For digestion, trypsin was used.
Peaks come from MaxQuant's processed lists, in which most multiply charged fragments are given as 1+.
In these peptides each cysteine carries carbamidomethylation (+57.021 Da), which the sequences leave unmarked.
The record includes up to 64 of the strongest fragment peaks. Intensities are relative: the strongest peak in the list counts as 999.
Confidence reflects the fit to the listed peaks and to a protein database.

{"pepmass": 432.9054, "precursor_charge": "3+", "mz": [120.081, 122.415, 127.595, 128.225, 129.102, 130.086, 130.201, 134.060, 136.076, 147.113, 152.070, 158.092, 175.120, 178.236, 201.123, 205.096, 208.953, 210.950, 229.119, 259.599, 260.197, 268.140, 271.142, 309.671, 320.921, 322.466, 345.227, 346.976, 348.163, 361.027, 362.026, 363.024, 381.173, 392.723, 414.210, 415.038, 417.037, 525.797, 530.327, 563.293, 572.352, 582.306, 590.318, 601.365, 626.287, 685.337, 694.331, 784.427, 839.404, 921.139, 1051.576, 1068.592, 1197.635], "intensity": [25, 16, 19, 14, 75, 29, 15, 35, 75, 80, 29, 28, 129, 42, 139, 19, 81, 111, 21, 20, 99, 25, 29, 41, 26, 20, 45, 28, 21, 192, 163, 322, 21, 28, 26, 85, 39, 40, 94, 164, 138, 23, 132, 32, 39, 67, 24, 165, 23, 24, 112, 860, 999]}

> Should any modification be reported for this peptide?
No, none.

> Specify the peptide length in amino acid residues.
Residues: 12.

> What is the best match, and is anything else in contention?
VEQRPDGGIGIR
ID confidence: 99%

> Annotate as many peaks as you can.
158.092 y(1)-NH3 | 175.120 y(1) | 201.123 a(2) | 229.119 b(2) | 345.227 y(3) | 392.723 y(8) 2+ | 414.210 internal EQR | 525.797 y(10)-H2O 2+ | 572.352 y(6) | 590.318 y(11)-H2O 2+ | 784.427 y(8) | 839.404 b(8) | 1051.576 y(10)-NH3 | 1068.592 y(10) | 1197.635 y(11)

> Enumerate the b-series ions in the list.
b2 and b8.